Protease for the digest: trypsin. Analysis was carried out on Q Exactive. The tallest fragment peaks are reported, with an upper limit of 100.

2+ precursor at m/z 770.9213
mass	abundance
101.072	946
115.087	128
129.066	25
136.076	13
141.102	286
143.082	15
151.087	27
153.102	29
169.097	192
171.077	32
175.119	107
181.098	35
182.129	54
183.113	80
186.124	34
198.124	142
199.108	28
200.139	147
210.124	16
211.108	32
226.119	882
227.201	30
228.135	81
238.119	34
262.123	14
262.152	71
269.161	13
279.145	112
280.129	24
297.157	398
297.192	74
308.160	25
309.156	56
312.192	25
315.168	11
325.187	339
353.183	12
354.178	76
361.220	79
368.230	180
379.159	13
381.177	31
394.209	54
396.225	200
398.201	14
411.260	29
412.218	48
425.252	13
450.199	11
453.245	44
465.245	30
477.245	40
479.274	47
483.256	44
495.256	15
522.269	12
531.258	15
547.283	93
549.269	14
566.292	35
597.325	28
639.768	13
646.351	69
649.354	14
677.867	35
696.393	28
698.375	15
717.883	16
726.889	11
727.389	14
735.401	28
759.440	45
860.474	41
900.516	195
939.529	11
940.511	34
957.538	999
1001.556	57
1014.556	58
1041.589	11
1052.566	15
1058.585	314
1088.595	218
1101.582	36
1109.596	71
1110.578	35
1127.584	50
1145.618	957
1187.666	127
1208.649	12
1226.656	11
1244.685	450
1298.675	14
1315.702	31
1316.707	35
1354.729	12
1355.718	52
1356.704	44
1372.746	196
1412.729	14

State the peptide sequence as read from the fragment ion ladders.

Charge 2+ and m/z 770.9213 put the neutral mass of the precursor at 1539.828 Da.

Beginning at water plus a proton (19.018), read the y ions from the C-terminus:
y1 175.119: +156.101 = R
y2 262.152: +87.033 = S
y3 361.220: +99.068 = V
y4 547.283: +186.063 = E(+57.02)
y5 646.351: +99.068 = V
y6 759.440: +113.089 = L/I
y8 957.538: +198.098 = possibly P + T
y9 1058.585: +101.047 = T
y10 1145.618: +87.033 = S
y11 1244.685: +99.067 = V
y12 1372.746: +128.061 = Q
Step from the final y ion to the whole peptide (MH+): 168.09 = possibly A + P

b-ion series, N-terminus onward, starting at 1.007 (a proton):
b2 169.097: +168.090 = possibly A + P
b3 297.157: +128.060 = Q
b4 396.225: +99.068 = V
b5 483.256: +87.031 = S

Combined: [gap 168.090]QVST[gap 198.098]LVE(+57.02)VSR. These steps give only the mass of each gap. L is written for L/I.

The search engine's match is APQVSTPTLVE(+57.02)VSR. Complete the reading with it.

168.090: AP, 168.090 by calculation
198.098: PT, 198.100 by calculation
Whole peptide: calculated 1539.826 Da, measured 1539.828.

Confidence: 90%
Fragment assignments: 101.07 [imm(Q)], 141.10 [a2], 151.09 [b2-H2O], 169.10 [b2], 175.12 [y1], 181.10 [int(TP-H2O)], 198.12 [int(PQ-CO)], 199.11 [int(TP)], 200.14 [int(QV-CO)], 226.12 [int(PQ)], 228.14 [int(QV)], 262.15 [y2], 269.16 [a3], 279.15 [b3-H2O], 280.13 [b3-NH3], 297.16 [b3], 312.19 [int(PTL)], 315.17 [int(QVS)], 325.19 [int(PQV)], 361.22 [y3], 368.23 [a4], 396.23 [b4], 411.26 [int(PTLV)], 412.22 [int(PQVS)], 465.25 [b5-H2O], 479.27 [y8++], 483.26 [b5], 547.28 [y4], 566.29 [b6-H2O], 597.33 [int(PTLVE(+57.02))], 646.35 [y5], 677.87 [y12-H2O++], 696.39 [int(PTLVE(+57.02)V)], 726.89 [y13-NH3++], 727.39 [y13-NH3++ 13C], 735.40 [y13++], 759.44 [y6], 939.53 [y8-H2O], 940.51 [y8-NH3], 957.54 [y8], 1058.59 [y9], 1145.62 [y10], 1244.69 [y11], 1354.73 [y12-H2O], 1355.72 [y12-NH3], 1372.75 [y12]